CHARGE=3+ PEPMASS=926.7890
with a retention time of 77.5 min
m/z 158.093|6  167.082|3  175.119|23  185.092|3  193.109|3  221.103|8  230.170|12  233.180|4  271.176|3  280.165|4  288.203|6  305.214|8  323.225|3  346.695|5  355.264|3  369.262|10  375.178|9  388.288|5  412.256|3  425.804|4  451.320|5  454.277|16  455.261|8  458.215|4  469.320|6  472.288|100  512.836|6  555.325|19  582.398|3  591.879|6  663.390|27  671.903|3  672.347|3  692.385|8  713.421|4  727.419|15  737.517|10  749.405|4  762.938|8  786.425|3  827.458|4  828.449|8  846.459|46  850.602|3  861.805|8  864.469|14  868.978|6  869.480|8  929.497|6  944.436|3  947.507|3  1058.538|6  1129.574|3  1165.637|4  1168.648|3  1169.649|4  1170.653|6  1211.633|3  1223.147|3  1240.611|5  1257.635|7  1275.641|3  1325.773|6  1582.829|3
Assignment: (+304.21)-K(+304.21)LSSWDQAET(+79.97)PGHT(+79.97)PSLR
Probability correct: 0.98
Elemental formula: C103[13C]14H188N28[15N]4O41P2
Calculated mass: 2777.3436 Da
Order taken from the database: W5-D6, P11-T14, P15-S16
Assignments: y1 = 175.119; y2 = 288.203; y4 = 472.288; y8 = 944.436; b1 = 737.517; b1^2+ = 369.262; b2 = 850.602; b2^2+ = 425.804; b3^2+ = 469.320; b4^2+ = 512.836; b6 = 1325.773; b6^2+ = 663.390; b7^2+ = 727.419; b8^2+ = 762.938; b9^2+ = 827.458; y1-17 = 158.093; y2-17 = 271.176; y4-18 = 454.277; y4-17 = 455.261; y5-98 = 555.325; y6-98 = 692.385; y6-98^2+ = 346.695; y7-98 = 749.405; y8-98 = 846.459; b10-98^2+ = 868.978; internal-PS-18 = 167.082; internal-PS = 185.092; cleaved tag = 305.214; b10-98^2+ M+1 = 869.480

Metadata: The sample was obtained from Mus musculus. Sample conditions: run type: fraction series; material: leukemia cells from xenograft; health: CRLF2-rearranged Ph-like B-cell acute lymphoblastic leukemia; treatment: ruxolitinib in vivo; extract: TiO2 phosphopeptide enrichment; mixed channels: ruxolitinib 0, 3, 7, 28, 56 days in two xenograft models; fraction: 19. Proteolytic enzyme: trypsin. Data were collected with HCD fragmentation on Q Exactive HF.